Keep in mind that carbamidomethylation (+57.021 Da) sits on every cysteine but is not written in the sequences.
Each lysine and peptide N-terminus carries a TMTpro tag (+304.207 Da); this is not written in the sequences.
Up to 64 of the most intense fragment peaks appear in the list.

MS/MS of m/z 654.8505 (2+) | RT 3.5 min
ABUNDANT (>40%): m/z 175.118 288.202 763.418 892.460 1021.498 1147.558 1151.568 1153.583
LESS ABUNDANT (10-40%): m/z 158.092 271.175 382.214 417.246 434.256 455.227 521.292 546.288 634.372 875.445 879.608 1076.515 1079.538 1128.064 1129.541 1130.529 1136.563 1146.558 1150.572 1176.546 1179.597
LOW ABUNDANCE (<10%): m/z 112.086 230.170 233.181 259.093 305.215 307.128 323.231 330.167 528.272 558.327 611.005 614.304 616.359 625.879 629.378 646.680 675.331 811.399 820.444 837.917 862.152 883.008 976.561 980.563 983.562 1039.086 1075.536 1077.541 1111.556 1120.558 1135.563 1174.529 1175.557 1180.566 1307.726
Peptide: ESLEEEIR
ID confidence: high, 99%
Runners-up: nothing close
Formula: C49[13C]7H94N12[15N]2O21
Error: -2.2 ppm
Explained intensity: 45%
Backbone bonds with an ion: 7 of 7
Observed mass: 1307.686 Da
Residues whose order the peaks leave open: none
Matched peaks:
175.118: y1
288.202: y2
417.246: y3
546.288: y4
675.331: y5
875.445: y7
434.256: b1
521.292: b2
634.372: b3
763.418: b4
892.460: b5
1021.498: b6
158.092: y1-NH3
271.175: y2-NH3
528.272: y4-H2O
616.359: b3-H2O
259.093: internal EE
330.167: internal SLE
112.086: imm. R-NH3
305.215: whole tag

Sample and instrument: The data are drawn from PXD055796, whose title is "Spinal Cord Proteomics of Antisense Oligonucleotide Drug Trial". Organism(s): Homo sapiens. Urea lysis, LysC/trypsin digestion, HLB desalting, TMT labelling with a pooled internal standard per batch, high-pH reversed-phase offline fractionation, nano C18 180-min gradient, data-dependent HCD MS/MS on Orbitrap Astral. The proteins had been digested by trypsin. The fragmentation method was HCD, and the measurements were made on Orbitrap Astral.